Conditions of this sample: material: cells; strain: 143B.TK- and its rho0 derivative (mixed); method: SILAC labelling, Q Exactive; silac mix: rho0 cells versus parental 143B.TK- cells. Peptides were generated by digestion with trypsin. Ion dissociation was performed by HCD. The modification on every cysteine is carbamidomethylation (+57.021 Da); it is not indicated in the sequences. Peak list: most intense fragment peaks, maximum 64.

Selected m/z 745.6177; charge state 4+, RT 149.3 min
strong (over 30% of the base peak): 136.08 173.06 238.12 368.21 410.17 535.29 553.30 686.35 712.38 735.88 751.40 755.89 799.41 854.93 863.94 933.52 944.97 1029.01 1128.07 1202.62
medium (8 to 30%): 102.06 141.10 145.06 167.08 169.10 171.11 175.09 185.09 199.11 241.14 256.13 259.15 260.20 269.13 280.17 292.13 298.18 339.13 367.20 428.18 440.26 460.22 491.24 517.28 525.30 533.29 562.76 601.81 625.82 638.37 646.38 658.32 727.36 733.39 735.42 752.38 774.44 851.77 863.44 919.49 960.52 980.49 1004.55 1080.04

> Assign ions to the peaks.
ion	m/z
y15^2	712.38
y17^2	799.41
y9	933.52
y21^3	686.35
internal PSAPSI	553.30
internal PSA-18	238.12
y21^2	1029.01
imm. Y	136.08
y23^2	1128.07
y19^2	944.97
y7^2	368.21
y16^2	755.89
b1	173.06
y18-17^2	854.93
y18^2 13C	863.94
b4-18	410.17
internal PS-18	167.08
internal PSI-18	280.17
y7	735.42
y18^2	863.44
internal PT	199.11
internal PS	185.09
internal AP	169.10
internal PSA	256.13
a1	145.06
internal PAYQ	460.22
y23^3	752.38
y20^2	980.49
y10	1004.55
imm. E	102.06
internal PSI	298.18
b3-18	339.13
internal PT-28	171.11
internal AP-28	141.10
internal PTPA	367.20
internal YQ	292.13
y4	440.26
b4	428.18
internal PAGGHA	491.24
y6	638.37
internal PTPAYQ	658.32

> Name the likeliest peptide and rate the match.
(carb)-EPSAPSIPTPAYQSSPAGGHAPTPPTPAPR
Estimated probability: 99%